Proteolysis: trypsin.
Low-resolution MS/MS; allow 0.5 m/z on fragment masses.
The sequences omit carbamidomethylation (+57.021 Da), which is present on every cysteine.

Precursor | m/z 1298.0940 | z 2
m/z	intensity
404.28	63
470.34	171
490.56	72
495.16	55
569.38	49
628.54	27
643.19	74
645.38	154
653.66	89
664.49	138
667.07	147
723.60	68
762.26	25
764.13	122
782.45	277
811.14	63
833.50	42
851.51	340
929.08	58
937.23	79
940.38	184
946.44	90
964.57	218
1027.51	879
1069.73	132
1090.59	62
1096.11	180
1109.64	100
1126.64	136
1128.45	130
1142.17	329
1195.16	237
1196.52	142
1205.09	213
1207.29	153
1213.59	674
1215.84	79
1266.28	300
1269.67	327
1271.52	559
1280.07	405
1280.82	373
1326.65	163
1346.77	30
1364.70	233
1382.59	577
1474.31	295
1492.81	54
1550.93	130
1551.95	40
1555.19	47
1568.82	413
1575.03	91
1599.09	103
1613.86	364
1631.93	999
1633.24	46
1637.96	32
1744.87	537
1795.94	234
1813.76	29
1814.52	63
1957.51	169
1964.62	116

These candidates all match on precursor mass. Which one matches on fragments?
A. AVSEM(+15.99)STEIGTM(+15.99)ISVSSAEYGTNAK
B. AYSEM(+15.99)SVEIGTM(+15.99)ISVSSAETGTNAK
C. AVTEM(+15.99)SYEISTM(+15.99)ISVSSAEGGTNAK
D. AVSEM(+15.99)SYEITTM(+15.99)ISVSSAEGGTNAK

Best fit: A
Looking at matched b and y ions, we get 18 for A, 1 for B, 1 for C and 1 for D.

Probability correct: 0.99
Peak labels: 490.56 y5+; 653.66 y6+; 782.45 y7+; 940.38 y9+; 1027.51 y10+; 1126.64 y11+; 1213.59 y12+; 1326.65 y13+; 1575.03 y15+; 1631.93 y16+; 1744.87 y17+; 851.51 b8+; 964.57 b9+; 1269.67 b12+; 1382.59 b13+; 1568.82 b15+; 1813.76 b18+; 1109.64 y11-NH3+; 1196.52 y12-NH3+; 1096.11 y21-H2O++; 833.50 b8-H2O+; 946.44 b9-H2O+; 1364.70 b13-H2O+; 1550.93 b15-H2O+; 1637.96 b16-H2O+; 1795.94 b18-H2O+; 1551.95 b15-H2O+ M+1